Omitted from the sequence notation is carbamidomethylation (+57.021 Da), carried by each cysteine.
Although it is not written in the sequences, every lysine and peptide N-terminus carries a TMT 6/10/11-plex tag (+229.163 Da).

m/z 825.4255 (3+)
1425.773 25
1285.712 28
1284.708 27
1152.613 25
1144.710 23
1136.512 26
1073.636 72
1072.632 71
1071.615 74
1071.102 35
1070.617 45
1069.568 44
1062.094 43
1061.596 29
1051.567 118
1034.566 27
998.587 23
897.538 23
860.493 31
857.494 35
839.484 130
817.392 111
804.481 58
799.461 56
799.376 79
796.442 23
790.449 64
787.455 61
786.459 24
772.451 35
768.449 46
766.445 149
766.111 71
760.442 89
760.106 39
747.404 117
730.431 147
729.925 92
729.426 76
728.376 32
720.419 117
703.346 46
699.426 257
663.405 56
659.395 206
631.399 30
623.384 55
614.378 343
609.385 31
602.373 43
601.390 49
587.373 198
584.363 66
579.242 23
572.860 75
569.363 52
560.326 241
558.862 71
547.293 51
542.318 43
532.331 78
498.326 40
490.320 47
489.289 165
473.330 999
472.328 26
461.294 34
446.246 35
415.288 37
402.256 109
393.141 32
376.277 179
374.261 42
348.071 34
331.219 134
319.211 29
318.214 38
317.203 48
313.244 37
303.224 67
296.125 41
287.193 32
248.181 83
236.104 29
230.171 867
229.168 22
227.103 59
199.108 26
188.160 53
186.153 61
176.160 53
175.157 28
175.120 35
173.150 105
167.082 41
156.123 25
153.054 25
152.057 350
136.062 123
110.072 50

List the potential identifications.
TASAVAGKT(ph)PDAS(ph)PEPK [high]

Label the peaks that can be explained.
mz,ion
199.108,int(PE-CO)
227.103,int(PE)
230.171,intact tag
303.224,a_1
331.219,b_1
374.261,a_2
376.277,y_1
402.256,b_2
415.288,int(GK)
461.294,a_3
473.330,y_2
489.289,b_3
532.331,a_4
542.318,b_4-H2O
560.326,b_4
572.860,b_8++
584.363,y_3-H2O
602.373,y_3
614.378,b_9-H3PO4++
631.399,a_5
659.395,b_5
699.426,y_4
720.419,b_11-H3PO4++
730.431,b_6
768.449,y_5-H3PO4
787.455,b_7
839.484,y_6-H3PO4
1051.567,y_8-H3PO4
1144.710,b_8

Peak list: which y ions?
y1, y2, y3 and y4.